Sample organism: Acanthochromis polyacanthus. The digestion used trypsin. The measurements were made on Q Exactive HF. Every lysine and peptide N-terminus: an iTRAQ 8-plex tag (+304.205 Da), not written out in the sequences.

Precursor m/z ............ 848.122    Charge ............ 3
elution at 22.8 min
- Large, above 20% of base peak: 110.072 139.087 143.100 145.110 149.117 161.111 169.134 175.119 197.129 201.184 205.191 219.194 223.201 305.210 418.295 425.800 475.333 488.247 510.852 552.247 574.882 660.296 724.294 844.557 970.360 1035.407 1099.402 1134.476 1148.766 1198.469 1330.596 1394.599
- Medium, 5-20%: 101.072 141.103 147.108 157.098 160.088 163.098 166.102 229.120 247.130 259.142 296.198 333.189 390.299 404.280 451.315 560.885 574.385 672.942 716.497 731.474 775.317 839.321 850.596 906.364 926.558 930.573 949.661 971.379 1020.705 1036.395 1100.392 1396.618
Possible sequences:
  IKVAQPVVEMDGDEM(ox)TR [99%]
PTMs: oxidation on M15 | Calculated monoisotopic mass: 2541.3392 Da | Source protein: Isocitrate dehydrogenase [NADP] (A0A3Q1G8R7) | Location: 45-61 | Observed mass: 2541.344 Da
Matched peaks:
574.882	b5++
418.295	b1
1330.596	y12-CH4SO
660.296	y6-CH4SO
305.210	whole tag
1134.476	y10-CH4SO
724.294	y6
1394.599	y12
1035.407	y9-CH4SO
425.800	b2++
1148.766	b5
488.247	y4-CH4SO
175.119	y1
552.247	y4
1099.402	y9
510.852	b4++
1198.469	y10
475.333	b3++
970.360	y8
906.364	y8-CH4SO
775.317	y7-CH4SO
839.321	y7
1020.705	b4
731.474	int KVAQ
672.942	b7++
949.661	b3
390.299	a1
259.142	y2-NH3
850.596	b2
101.072	imm(Q)
296.198	int PVV